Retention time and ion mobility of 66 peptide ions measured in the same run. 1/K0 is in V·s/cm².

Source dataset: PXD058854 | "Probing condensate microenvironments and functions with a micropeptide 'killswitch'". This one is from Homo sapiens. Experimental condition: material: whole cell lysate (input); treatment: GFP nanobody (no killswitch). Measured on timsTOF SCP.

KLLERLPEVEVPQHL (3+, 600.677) RT 39.9 min; 1/K0 = 0.895
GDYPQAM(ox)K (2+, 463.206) RT 11.4 min; 1/K0 = 0.794
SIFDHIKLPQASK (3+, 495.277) RT 38.1 min; 1/K0 = 0.758
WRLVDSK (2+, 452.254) RT 20.9 min; 1/K0 = 0.805
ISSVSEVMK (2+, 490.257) RT 22.8 min; 1/K0 = 0.810
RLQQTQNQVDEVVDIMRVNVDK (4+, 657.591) RT 42.8 min; 1/K0 = 0.888
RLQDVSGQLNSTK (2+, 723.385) RT 17.7 min; 1/K0 = 1.005
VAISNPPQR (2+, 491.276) RT 15.1 min; 1/K0 = 0.825
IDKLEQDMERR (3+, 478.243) RT 16.6 min; 1/K0 = 0.755
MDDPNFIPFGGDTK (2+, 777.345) RT 41.8 min; 1/K0 = 0.999
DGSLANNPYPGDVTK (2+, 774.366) RT 24.6 min; 1/K0 = 1.041
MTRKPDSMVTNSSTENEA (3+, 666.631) RT 15.3 min; 1/K0 = 0.839
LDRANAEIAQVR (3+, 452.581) RT 19.1 min; 1/K0 = 0.804
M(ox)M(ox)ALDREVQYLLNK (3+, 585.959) RT 40.0 min; 1/K0 = 0.875
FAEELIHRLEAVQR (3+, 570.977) RT 41.6 min; 1/K0 = 0.853
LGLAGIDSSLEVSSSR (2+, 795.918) RT 41.0 min; 1/K0 = 1.067
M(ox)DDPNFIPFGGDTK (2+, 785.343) RT 39.4 min; 1/K0 = 0.999
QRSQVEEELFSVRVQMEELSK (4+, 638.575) RT 46.1 min; 1/K0 = 0.898
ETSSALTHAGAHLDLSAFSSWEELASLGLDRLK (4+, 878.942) RT 61.5 min; 1/K0 = 1.082
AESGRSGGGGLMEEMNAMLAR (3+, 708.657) RT 45.3 min; 1/K0 = 0.876
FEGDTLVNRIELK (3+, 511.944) RT 37.8 min; 1/K0 = 0.816
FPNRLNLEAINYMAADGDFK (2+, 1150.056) RT 48.0 min; 1/K0 = 1.263
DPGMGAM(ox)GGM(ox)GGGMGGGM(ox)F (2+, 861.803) RT 31.2 min; 1/K0 = 1.054
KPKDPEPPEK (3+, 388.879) RT 10.8 min; 1/K0 = 0.754
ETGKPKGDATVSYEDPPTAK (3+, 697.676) RT 15.8 min; 1/K0 = 0.915
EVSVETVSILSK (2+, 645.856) RT 37.6 min; 1/K0 = 0.951
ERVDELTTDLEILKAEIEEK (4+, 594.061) RT 54.0 min; 1/K0 = 0.887
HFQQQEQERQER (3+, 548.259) RT 10.7 min; 1/K0 = 0.818
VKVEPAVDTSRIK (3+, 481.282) RT 19.6 min; 1/K0 = 0.838
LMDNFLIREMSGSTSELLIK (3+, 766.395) RT 55.7 min; 1/K0 = 0.929
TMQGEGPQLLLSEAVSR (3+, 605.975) RT 45.2 min; 1/K0 = 0.902
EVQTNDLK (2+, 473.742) RT 12.9 min; 1/K0 = 0.822
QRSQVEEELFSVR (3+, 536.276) RT 33.6 min; 1/K0 = 0.812
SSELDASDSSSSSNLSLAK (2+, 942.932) RT 25.8 min; 1/K0 = 1.146
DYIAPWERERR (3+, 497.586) RT 25.5 min; 1/K0 = 0.727
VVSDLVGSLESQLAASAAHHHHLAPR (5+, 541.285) RT 42.9 min; 1/K0 = 0.835
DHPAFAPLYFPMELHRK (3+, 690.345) RT 43.4 min; 1/K0 = 0.961
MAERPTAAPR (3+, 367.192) RT 11.7 min; 1/K0 = 0.771
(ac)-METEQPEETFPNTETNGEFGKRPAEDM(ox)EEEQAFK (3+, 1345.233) RT 37.3 min; 1/K0 = 1.172
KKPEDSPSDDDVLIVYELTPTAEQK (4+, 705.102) RT 43.0 min; 1/K0 = 0.942
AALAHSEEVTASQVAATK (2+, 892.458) RT 21.2 min; 1/K0 = 1.159
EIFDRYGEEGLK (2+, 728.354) RT 28.1 min; 1/K0 = 1.013
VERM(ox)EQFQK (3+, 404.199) RT 15.0 min; 1/K0 = 0.705
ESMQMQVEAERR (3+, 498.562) RT 18.1 min; 1/K0 = 0.769
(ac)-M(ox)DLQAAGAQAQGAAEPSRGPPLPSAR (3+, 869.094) RT 32.3 min; 1/K0 = 1.135
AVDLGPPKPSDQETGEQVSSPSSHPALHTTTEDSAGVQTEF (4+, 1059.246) RT 34.3 min; 1/K0 = 1.027
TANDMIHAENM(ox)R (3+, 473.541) RT 19.3 min; 1/K0 = 0.796
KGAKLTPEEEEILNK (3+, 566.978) RT 23.3 min; 1/K0 = 0.827
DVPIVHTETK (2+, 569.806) RT 19.3 min; 1/K0 = 0.900
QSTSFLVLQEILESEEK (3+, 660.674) RT 58.3 min; 1/K0 = 0.937
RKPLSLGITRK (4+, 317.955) RT 15.4 min; 1/K0 = 0.647
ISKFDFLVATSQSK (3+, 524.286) RT 37.7 min; 1/K0 = 0.772
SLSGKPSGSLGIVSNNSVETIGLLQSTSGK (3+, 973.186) RT 44.2 min; 1/K0 = 1.048
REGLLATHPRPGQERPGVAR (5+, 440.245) RT 15.7 min; 1/K0 = 0.819
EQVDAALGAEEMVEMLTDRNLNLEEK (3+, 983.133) RT 60.3 min; 1/K0 = 1.058
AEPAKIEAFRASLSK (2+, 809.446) RT 27.2 min; 1/K0 = 1.100
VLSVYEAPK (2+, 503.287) RT 29.6 min; 1/K0 = 0.838
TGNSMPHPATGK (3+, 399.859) RT 11.9 min; 1/K0 = 0.731
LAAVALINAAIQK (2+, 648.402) RT 47.3 min; 1/K0 = 1.005
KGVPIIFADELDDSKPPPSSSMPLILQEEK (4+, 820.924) RT 50.2 min; 1/K0 = 1.089
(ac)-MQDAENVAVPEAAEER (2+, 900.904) RT 35.4 min; 1/K0 = 1.127
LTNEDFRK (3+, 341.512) RT 13.0 min; 1/K0 = 0.656
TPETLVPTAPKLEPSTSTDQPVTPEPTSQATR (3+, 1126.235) RT 37.2 min; 1/K0 = 1.134
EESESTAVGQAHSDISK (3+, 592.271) RT 15.5 min; 1/K0 = 0.906
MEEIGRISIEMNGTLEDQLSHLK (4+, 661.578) RT 49.0 min; 1/K0 = 0.930
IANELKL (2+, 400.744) RT 30.4 min; 1/K0 = 0.735